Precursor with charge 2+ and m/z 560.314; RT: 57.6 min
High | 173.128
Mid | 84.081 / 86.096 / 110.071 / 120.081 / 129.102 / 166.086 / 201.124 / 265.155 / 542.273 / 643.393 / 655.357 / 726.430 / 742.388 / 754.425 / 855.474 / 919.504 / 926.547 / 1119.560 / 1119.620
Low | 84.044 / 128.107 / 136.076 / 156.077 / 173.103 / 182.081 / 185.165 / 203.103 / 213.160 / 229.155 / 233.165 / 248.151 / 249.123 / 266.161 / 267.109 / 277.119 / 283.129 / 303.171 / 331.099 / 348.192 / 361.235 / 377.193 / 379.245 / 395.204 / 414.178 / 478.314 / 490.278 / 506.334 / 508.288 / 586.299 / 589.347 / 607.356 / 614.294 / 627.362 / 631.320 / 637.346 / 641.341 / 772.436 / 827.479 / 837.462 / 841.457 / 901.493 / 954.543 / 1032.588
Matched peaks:
| m/z | ion |
|---|---|
| 173.128 | a2 |
| 754.425 | y6-H2O |
| 86.096 | imm. L/I |
| 120.081 | imm. F |
| 919.504 | y7 |
| 201.124 | b2 |
| 166.086 | y1 |
| 926.547 | a8 |
| 855.474 | b7 |
| 265.155 | y2 |
| 643.393 | y5 |
| 542.273 | FEHK internal |
| 742.388 | b6 |
| 84.081 | imm. K-NH3 |
| 1119.620 | parent |
| 110.071 | imm. H |
| 827.479 | a7 |
| 954.543 | b8 |
| 837.462 | b7-H2O |
| 266.161 | HK internal |
| 772.436 | y6 |
| 478.314 | HKIV internal |
| 414.178 | FEH internal |
| 277.119 | FE internal |
| 506.334 | y4 |
| 379.245 | HKI internal |
| 614.294 | b5 |
| 249.123 | FE-CO internal |
| 508.288 | y8-NH3²⁺ |
| 348.192 | b3 |
| 84.044 | imm. E-H2O |
| 185.165 | IV-CO internal |
| 213.160 | IV internal |
| 586.299 | a5 |
| 901.493 | y7-H2O |
| 395.204 | EHK internal |
| 1032.588 | y8 |
| 267.109 | EH internal |
| 377.193 | EHK-H2O internal |
Candidates:
1) SIFEHKIVF: firm
Mods: none
Theoretical neutral mass: 1118.6124 Da
Matched intensity: 78%
Bond coverage: 8 of 8
From protein: Zinc transporter ZIP6 (SLC39A6, Q13433)
Location: 743-751
Organism: Homo sapiens
Measured neutral mass: 1118.613 Da

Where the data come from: The study covers Homo sapiens and Human immunodeficiency virus 1. The peptides were analyzed without enzymatic digestion. The mass spectrometer used for acquisition was Q Exactive HF.